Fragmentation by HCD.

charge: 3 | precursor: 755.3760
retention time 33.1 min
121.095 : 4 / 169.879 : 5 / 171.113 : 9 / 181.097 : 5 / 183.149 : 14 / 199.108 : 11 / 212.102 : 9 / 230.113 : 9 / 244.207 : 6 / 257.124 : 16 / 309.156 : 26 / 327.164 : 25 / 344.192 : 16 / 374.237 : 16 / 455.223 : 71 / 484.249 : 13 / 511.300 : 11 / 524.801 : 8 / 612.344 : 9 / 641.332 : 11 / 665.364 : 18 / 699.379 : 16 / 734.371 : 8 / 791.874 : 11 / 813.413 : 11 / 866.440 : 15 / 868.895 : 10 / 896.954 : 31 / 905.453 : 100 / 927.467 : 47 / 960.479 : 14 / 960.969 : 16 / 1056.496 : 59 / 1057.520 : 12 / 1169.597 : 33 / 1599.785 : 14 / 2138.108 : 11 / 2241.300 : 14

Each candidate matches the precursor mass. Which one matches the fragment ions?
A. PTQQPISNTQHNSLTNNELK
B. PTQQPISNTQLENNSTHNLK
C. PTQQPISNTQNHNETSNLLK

The answer is PTQQPISNTQLENNSTHNLK, option B. Ion types: b and y; matched: 8 for A, 15 for B and 8 for C.

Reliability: 0.99
Ions assigned: 905.453 is y16(2+); 455.223 is b4; 1056.496 is y9; 927.467 is y8; 1169.597 is y10; 896.954 is y16-NH3(2+); 309.156 is b3-H2O; 327.164 is b3; 665.364 is b6; 257.124 is QQ internal; 960.969 is y17-NH3(2+); 699.379 is y6; 374.237 is y3; 866.440 is b8; 1599.785 is y14; 960.479 is y17-H2O(2+); 791.874 is y14-NH3(2+); 813.413 is y7; 199.108 is b2; 511.300 is y4; 171.113 is a2; 612.344 is y5; 212.102 is TQ-H2O internal; 230.113 is TQ internal; 734.371 is b7-H2O; 181.097 is b2-H2O